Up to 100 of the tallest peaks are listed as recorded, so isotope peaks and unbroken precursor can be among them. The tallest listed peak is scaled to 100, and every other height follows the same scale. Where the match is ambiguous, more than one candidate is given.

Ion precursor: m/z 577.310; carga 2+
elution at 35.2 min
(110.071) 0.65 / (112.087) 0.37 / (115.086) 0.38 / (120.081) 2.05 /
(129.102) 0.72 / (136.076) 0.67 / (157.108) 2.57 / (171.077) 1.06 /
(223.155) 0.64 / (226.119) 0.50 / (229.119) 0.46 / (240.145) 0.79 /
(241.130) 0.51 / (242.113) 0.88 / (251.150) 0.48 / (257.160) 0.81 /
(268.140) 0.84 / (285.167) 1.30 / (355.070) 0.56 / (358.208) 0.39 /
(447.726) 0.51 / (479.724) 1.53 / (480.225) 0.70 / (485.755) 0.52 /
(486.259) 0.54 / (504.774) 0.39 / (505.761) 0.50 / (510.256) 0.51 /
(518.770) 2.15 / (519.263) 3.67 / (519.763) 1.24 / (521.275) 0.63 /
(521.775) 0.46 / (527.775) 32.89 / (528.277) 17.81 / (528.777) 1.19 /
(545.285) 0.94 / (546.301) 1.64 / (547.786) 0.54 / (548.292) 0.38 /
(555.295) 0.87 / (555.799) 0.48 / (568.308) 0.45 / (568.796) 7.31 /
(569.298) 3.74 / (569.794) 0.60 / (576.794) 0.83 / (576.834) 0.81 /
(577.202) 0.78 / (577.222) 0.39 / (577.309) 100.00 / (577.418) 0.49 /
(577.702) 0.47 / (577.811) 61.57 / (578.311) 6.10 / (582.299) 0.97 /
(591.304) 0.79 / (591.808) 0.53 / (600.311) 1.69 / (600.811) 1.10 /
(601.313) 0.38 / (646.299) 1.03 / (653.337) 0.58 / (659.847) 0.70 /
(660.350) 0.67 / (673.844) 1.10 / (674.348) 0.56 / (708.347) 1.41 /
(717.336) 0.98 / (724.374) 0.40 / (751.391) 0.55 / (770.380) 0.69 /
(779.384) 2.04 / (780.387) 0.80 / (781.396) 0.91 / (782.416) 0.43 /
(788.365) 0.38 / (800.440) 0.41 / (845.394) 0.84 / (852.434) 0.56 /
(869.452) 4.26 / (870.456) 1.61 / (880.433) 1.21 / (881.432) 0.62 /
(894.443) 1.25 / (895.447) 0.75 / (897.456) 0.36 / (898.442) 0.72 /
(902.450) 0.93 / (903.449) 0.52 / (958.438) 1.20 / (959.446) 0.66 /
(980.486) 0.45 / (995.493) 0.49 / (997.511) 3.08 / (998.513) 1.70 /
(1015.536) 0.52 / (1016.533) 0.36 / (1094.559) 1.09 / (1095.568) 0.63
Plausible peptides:
* RQPYYATRV (confidence 99%)
Calculated monoisotopic mass: 1152.6040 Da | Explained intensity: 66% | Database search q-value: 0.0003 | Precursor neutral mass: 1152.605 Da | Residues whose order the peaks leave open: P3-Y4
Assignments: 112.087: Imm-R-NH3, 136.076: Imm-Y, 257.160: y2-NH3, 268.140: b2-NH3, 285.167: b2, 358.208: y3-NH3, 510.256: b8-NH3^2+, 518.770: b8^2+, 545.285: b4, 568.308: p-H2O^2+, 568.796: p-NH3^2+, 569.298: p-NH3^2+ 13C, 569.794: p-NH3^2+ 13C2, 577.309: p^2+, 577.811: p^2+ 13C, 578.311: p^2+ 13C2, 708.347: b5, 751.391: a6, 779.384: b6, 780.387: b6 13C, 852.434: y7-NH3, 869.452: y7, 870.456: y7 13C, 880.433: b7, 881.432: b7 13C, 980.486: y8-NH3, 997.511: y8, 998.513: y8 13C

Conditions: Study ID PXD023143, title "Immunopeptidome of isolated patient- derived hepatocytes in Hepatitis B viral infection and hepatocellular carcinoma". The analysed material came from Homo sapiens. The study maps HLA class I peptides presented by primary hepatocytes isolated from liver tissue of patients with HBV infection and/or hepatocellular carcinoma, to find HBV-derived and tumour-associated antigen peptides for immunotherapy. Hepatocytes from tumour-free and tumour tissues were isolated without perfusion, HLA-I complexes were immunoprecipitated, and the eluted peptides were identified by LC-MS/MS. The sample: extract: HLA-I bound peptides (immunoprecipitation). No protease was used to prepare these peptides. Instrument and fragmentation method: Orbitrap Fusion Lumos, HCD.